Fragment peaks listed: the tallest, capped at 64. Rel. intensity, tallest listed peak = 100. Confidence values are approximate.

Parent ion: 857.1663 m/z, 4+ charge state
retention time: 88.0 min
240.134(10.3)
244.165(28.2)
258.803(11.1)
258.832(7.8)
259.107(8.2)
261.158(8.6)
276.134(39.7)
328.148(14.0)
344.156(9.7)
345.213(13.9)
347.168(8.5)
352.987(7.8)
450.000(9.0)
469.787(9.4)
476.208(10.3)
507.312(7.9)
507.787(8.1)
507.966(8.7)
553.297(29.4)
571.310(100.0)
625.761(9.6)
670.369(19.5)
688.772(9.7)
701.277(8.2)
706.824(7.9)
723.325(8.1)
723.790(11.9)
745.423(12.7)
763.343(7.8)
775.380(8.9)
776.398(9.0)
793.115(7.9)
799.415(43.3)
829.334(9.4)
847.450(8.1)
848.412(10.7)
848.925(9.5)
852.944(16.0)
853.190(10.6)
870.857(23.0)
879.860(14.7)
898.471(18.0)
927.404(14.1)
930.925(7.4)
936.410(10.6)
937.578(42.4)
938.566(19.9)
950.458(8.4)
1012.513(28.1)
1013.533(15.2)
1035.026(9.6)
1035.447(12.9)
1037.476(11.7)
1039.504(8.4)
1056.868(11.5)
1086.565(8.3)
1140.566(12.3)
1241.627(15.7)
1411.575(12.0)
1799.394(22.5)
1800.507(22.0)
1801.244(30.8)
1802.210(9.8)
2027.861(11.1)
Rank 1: FQAEASEKDSSSMMQTLLTVTQNVEVPETPK
Match confidence: 0.90
Other possibilities: none found
Modified residues: none
Formula: C145H237N37O54S2
Calculated monoisotopic mass: 3424.6378 Da
Intensity explained: 49%
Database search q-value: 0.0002
Protein's organism: Homo sapiens
Observed mass: 3424.636 Da
Residues whose order the peaks leave open: F1-Q2, A5-Q15, L18-V20, P27-E28, P30-K31
Peak assignments: {"244.165": "y2", "345.213": "y3", "571.310": "y5", "670.369": "y6", "799.415": "y7", "898.471": "y8", "1012.513": "y9", "1140.566": "y10", "1241.627": "y11", "276.134": "b2", "347.168": "b3", "476.208": "b4", "829.334": "b15^2", "879.860": "b16^2", "936.410": "b17^2", "553.297": "y5-18", "259.107": "b2-17", "625.761": "b12-17^2", "870.857": "b16-18^2", "927.404": "b17-18^2", "328.148": "internal PET", "344.156": "internal TQN"}

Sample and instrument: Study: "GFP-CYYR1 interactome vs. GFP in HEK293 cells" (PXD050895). The sample was taken from Homo sapiens. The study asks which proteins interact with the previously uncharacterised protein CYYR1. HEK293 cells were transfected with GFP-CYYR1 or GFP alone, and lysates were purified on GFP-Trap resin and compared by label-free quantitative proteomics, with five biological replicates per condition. Experimental condition: strain: HEK293; material: cell lysate; extract: GFP-Trap affinity pull-down. The digestion used trypsin. Note that the data were acquired on Q Exactive HF-X with HCD fragmentation.